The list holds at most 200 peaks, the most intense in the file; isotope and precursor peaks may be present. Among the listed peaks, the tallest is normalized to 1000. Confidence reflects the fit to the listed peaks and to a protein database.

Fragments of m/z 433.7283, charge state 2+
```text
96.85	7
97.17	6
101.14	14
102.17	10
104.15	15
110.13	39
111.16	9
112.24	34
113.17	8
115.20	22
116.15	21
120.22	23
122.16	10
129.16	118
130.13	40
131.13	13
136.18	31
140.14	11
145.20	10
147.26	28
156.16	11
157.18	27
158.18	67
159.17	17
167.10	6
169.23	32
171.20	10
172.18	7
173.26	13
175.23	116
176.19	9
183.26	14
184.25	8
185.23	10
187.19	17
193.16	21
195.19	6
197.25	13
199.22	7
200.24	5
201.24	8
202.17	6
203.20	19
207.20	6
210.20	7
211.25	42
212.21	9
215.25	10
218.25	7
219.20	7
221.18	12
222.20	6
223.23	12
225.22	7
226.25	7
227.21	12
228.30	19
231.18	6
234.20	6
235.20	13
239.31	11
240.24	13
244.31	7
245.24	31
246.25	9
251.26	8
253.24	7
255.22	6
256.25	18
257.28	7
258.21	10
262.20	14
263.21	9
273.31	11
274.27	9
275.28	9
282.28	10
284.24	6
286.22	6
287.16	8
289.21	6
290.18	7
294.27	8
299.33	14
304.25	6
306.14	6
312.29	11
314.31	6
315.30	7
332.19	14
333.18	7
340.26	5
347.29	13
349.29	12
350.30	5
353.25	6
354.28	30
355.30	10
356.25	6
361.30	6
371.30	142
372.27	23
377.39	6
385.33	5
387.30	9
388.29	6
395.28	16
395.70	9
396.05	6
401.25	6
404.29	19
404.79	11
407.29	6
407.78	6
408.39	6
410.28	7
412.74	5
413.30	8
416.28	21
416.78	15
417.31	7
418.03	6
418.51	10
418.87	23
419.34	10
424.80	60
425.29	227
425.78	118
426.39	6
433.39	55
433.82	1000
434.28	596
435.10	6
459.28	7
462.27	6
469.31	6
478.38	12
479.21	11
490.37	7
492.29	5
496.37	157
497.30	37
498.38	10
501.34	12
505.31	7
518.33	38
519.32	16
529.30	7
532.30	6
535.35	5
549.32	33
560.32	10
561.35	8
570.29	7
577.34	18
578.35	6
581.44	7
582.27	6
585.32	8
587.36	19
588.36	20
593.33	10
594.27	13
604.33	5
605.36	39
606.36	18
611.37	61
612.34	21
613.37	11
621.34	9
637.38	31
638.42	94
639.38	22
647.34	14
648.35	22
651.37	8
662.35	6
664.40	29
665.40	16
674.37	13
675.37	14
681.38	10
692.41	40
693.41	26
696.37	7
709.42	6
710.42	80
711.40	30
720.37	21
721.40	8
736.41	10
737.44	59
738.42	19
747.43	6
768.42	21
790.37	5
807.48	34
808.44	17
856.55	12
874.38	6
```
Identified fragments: 175.23 y1 +R; 262.20 y2 +S; 349.29 y3 +S; 496.37 y4 +F; 611.37 y5 +D; 710.42 y6 +V; 256.25 b2 +RV; 371.30 b3 +D; 518.33 b4 +F; 605.36 b5 +S; 692.41 b6 +S; 157.18 y1-H2O; 158.18 y1-NH3; 245.24 y2-NH3; 353.25 b3-H2O; 354.28 b3-NH3; 501.34 b4-NH3; 587.36 b5-H2O; 588.36 b5-NH3; 674.37 b6-H2O; 129.16 a1; 228.30 a2; 664.40 a6; 424.80 precursor-H2O²⁺; 120.22 immonium F; 355.30 b3-NH3 13C; 372.27 b3 13C; 497.30 y4 13C; 519.32 b4 13C; 606.36 b5 13C; 612.34 y5 13C; 711.40 y6 13C
Candidate: RVDFSSR (0.99)
Monoisotopic mass: 865.4406 Da
Precursor error: +1.7 ppm
Intensity explained: 25%
Bonds covered: 6 of 6
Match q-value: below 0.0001
Source protein: Multifunctional fusion protein (rpo1C, A9A460)
Organism: Nitrosopumilus maritimus
Order not shown by the fragments: none

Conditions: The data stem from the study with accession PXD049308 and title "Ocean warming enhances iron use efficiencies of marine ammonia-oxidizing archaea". The specimen is from Nitrosopumilus maritimus SCM1. Digestion protease: trypsin. For these measurements the instrument was Orbitrap Fusion. Fragment masses are of low resolution, good to about 0.5 m/z.